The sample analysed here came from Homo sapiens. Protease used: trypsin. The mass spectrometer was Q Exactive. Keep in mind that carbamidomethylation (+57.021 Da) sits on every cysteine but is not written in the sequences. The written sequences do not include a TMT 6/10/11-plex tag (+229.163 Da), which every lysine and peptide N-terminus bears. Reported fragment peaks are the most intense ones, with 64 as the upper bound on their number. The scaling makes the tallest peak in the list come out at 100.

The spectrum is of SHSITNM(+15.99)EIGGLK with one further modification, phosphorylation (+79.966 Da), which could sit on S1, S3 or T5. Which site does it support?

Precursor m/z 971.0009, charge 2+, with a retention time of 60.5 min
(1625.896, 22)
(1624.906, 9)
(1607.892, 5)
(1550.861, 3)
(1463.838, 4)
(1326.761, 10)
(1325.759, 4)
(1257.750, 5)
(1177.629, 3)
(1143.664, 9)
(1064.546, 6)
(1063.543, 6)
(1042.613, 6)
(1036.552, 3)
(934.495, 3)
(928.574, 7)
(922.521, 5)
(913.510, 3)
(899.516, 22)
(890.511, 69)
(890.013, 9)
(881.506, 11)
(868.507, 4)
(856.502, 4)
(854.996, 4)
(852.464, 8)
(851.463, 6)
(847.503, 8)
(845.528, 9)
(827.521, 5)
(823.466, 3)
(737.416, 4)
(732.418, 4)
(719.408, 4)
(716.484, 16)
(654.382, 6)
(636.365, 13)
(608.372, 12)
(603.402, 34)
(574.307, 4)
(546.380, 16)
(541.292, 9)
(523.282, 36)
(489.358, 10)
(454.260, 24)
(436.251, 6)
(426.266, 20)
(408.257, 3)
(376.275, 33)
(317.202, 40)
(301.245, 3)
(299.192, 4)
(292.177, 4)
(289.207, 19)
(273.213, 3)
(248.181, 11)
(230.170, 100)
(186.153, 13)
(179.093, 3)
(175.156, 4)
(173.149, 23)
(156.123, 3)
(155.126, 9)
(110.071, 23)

The site of modification is T5; the peptide is SHSIT(+79.97)NM(+15.99)EIGGLK. ion(s): b3 at 541.292 and b4 at 654.382 | fits: T5 | does not fit: S3. Agreement with b1 at 317.202, b2 at 454.260 and b3 at 541.292 is found for T5 but not for S1.

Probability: 98%
Matched peaks:
- Imm-H, 110.07
- whole tag, 230.17
- a1, 289.21
- b1, 317.20
- y1, 376.28
- a2, 426.27
- b2-H2O, 436.25
- b2, 454.26
- y2, 489.36
- b3-H2O, 523.28
- b3, 541.29
- y3, 546.38
- y4, 603.40
- b4-H2O, 636.37
- b4, 654.38
- y5, 716.48
- b5-H3PO4, 737.42
- y6-H2O, 827.52
- y6, 845.53
- b6-H3PO4, 851.46
- y8-CH4SO, 1042.61